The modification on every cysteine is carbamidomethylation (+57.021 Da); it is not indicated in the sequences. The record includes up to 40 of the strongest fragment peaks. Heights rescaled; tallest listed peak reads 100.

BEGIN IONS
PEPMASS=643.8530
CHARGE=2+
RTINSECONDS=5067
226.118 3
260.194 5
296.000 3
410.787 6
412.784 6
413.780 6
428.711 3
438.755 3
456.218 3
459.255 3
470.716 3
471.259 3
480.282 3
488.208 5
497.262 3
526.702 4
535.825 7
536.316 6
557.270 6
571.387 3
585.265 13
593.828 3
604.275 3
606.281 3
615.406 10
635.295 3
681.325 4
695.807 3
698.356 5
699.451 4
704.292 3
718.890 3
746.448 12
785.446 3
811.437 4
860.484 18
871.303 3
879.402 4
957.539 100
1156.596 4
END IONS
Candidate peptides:
#1 TDLPNMLEILK (99%)
PTMs: none; Monoisotopic mass: 1285.6952 Da; Backbone bonds with an ion: 6 of 10; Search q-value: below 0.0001; Protein's organism: Bos taurus; Precursor neutral mass: 1285.691 Da
Marked peaks:
260.194  y_2
535.825  y_9++
585.265  int. PNMLE
615.406  y_5
698.356  int. PNMLEI
746.448  y_6
860.484  y_7
957.539  y_8

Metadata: Species sampled: Bos taurus. Recorded for this sample: material: pool of 4 embryos; time: 4-6 cell stage. Enzyme used for proteolysis: trypsin. Acquired on timsTOF.